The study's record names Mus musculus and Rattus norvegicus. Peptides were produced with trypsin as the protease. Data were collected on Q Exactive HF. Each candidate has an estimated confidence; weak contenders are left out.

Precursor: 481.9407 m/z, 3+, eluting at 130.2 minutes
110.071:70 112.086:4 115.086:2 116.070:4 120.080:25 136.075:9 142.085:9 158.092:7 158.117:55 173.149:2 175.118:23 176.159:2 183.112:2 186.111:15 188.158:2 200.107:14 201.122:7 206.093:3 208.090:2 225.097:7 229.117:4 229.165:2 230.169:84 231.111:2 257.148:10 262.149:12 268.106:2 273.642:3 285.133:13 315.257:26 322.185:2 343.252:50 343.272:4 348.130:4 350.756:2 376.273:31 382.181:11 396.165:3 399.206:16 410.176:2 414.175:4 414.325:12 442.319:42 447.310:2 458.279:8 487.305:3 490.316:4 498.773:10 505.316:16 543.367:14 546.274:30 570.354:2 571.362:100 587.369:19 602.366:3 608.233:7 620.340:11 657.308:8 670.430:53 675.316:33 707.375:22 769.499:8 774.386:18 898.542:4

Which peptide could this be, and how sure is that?
- [TMT6plex]-LVEVVEFHSR 99%

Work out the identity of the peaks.
y1 +R 175.12; y2 +S 262.15; y3 +H 399.21; y3 2+ 200.11; y4 +F 546.27; y4 2+ 273.64; y5 +E 675.32; y6 +V 774.39; b1 +[TMT6plex]-L 343.25; b2 +V 442.32; b3 +E 571.36; b4 +V 670.43; b5 +V 769.50; b6 +E 898.54; y1-NH3 158.09; y3-NH3 382.18; y5-H2O 657.31; a1 315.26; a2 414.33; a3 543.37; internal VE-CO 201.12; internal HS 225.10; internal VE 229.12; internal FH 285.13; internal EFH-H2O 396.17; internal EFH 414.18; Imm-H 110.07; Imm-R-NH3 112.09; Imm-F 120.08; tag ion 230.17

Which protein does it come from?
40S small subunit processome assembly factor 1 (Fsaf1, Q3KRF3, Rattus norvegicus), residues 115 to 124.

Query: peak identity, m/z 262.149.
Ion y2 is the peak at m/z 262.149: the last 2 residues (SR), charge 1+.

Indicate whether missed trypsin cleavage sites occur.
None present.

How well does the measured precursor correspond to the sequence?
We calculate m/z 481.9434, so the error is -5.7 ppm.